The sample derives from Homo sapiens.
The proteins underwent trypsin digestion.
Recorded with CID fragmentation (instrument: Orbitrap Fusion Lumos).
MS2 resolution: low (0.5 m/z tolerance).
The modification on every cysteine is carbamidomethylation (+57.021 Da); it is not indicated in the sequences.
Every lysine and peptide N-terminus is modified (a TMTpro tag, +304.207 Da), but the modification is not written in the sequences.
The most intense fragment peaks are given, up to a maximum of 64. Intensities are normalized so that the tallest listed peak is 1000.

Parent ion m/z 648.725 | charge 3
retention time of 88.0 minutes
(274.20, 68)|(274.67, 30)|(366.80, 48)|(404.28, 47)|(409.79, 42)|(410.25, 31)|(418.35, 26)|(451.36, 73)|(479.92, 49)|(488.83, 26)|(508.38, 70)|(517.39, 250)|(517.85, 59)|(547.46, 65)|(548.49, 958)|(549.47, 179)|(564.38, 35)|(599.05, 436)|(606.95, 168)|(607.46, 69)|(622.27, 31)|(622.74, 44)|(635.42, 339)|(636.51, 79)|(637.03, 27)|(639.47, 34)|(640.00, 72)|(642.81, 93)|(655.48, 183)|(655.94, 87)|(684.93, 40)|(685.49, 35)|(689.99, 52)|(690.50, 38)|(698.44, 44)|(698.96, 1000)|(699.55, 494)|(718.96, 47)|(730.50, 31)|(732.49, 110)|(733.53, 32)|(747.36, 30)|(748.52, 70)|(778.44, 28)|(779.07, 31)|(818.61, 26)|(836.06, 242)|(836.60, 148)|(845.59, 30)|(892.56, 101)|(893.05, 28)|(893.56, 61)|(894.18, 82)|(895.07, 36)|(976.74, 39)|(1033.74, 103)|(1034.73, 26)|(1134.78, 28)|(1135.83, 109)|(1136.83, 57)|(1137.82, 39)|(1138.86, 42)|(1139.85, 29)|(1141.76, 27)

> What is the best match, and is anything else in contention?
VISGTTLGYLSPK 0.99

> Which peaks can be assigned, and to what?
b1 404.28
y1 451.36
b7^2 488.83
b2 or b8^2 517.39
y2 548.49
y2 iso1 549.47
b9^2 599.05
y3 635.42
y3 iso1 636.51
b10^2 655.48
b11^2 698.96
y4-H2O 730.50
y4 748.52
b7 976.74
b8 1033.74
b8 iso1 1034.73

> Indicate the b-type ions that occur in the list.
b1, b7, b8, b9, b10 and b11.

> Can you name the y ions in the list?
y1, y2, y3 and y4.

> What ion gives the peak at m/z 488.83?
What appears at m/z 488.83 is b7^2, namely the first 7 residues (VISGTTL), charge 2+.

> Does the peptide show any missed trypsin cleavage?
No missed sites.